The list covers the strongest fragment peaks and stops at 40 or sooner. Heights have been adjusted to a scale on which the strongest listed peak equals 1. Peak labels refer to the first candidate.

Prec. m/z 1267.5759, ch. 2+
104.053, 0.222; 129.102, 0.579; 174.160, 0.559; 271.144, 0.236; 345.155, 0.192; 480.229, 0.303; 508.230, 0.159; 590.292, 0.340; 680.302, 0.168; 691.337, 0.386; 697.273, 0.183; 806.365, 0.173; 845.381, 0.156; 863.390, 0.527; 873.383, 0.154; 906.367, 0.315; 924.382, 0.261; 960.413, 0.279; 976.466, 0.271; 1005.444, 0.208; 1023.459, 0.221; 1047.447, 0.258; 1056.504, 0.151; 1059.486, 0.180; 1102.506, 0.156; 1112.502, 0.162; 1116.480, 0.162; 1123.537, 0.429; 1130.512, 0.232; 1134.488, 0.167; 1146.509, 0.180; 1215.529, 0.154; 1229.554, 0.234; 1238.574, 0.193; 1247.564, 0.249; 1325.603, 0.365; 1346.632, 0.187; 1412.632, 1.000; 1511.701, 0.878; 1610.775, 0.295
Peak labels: 590.292 y5; 691.337 y6 +T; 806.365 y7 +D; 863.390 y8 +G; 976.466 y9 +L; 1123.537 y10 +F; 1238.574 y11 +D; 1325.603 y12 +S; 1412.632 y13 +S; 1511.701 y14 +V; 1610.775 y15 +V; 345.155 b4; 508.230 b5 +Y; 924.382 b9; 1023.459 b10 +V; 845.381 y8-H2O; 906.367 b9-H2O; 1005.444 b10-H2O; 129.102 a2; 480.229 a5; 104.053 imm. M
Putative peptide: GVMGYTEDAVVSSDFLGDTHSSIF
Estimated confidence: very high, 99%
Chemical formula: C111H164N26O40S; Precursor mass error: +2.1 ppm; Share of listed intensity explained: 65%; Bond coverage: 13 of 23; Termini: one end was not made by the enzyme

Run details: The proteins had been digested by trypsin.